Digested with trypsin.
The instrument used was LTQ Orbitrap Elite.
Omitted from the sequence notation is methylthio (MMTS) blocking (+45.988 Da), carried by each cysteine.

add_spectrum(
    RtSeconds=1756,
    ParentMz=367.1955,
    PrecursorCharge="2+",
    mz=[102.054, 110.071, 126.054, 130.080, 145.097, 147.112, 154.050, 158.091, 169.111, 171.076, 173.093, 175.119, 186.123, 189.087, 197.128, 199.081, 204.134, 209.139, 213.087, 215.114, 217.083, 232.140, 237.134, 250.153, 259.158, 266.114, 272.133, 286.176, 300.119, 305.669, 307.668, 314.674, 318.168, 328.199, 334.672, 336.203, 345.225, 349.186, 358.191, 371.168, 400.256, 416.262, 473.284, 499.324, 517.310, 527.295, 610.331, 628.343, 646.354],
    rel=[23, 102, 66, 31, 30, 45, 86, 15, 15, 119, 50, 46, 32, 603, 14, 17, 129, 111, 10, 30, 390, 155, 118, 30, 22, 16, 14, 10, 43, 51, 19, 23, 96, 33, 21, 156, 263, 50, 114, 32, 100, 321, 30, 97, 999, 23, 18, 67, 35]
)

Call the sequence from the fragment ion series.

Precursor neutral mass is 732.376 Da (m/z 367.1955, charge state 2+).

y series, C-terminal end first, starting from the mass of water plus a proton (19.018):
y1 175.119: +156.101 = R
y2 232.140: +57.021 = G
y3 345.225: +113.085 = L/I
y4 416.262: +71.037 = A
y5 517.310: +101.048 = T
y6 646.354: +129.044 = E
Delta (MH+ - last y): 87.03 = S

Match: SETALGR, calculated mass 732.377 Da. These steps cannot tell L from I.

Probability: 0.99
Assigned peaks: 175.119 y1, 232.140 y2, 345.225 y3, 416.262 y4, 517.310 y5, 259.158 y5(2+), 646.354 y6, 217.083 b2, 158.091 y1-NH3, 215.114 y2-NH3, 328.199 y3-NH3, 250.153 y5-H2O(2+), 628.343 y6-H2O, 314.674 y6-H2O(2+), 300.119 b3-H2O, 189.087 a2, 358.191 parent-H2O(2+), 145.097 TA-CO internal, 173.093 TA internal, 286.176 TAL internal, 102.054 immonium E